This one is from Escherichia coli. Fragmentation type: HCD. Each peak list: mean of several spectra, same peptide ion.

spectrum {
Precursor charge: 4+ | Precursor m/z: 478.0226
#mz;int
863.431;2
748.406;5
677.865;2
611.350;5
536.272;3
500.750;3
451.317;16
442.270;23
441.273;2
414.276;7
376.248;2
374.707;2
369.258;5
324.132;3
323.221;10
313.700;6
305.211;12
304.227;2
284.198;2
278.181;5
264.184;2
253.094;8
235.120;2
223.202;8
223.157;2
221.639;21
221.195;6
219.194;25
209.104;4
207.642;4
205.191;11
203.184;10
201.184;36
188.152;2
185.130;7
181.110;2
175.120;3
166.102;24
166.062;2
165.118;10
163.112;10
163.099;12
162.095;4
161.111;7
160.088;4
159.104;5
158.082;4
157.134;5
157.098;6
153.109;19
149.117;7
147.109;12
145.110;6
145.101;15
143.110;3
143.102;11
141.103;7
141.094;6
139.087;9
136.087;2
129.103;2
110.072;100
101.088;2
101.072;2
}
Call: [+304.2054]-HIALVAHDHC[+57.0215]K[+304.2054]
How sure: 99%
PTMs: an iTRAQ 8-plex tag on the N-terminus, carbamidomethylation on C10 and an iTRAQ 8-plex tag on K11 | Chemical formula: C70[13C]14H137N25[15N]2O21S | Monoisotopic mass: 1908.0613 Da | Intensity explained: 38% | From protein: Methylglyoxal synthase (mgsA, P0A731) | Protein positions: 13-23 | Protein's organism: Escherichia coli
Peak labels:
y1 451.317
y2 611.350
y3 748.406
y3^2 374.707
y4 863.431
y5^2 500.750
y6^2 536.272
y9^2 677.865
b1 442.270
b1^2 221.639
b2^2 278.181
b3^2 313.700
a1 414.276
internal ALV 284.198
internal AHD 324.132
imm(H) 110.072
tag ion 305.211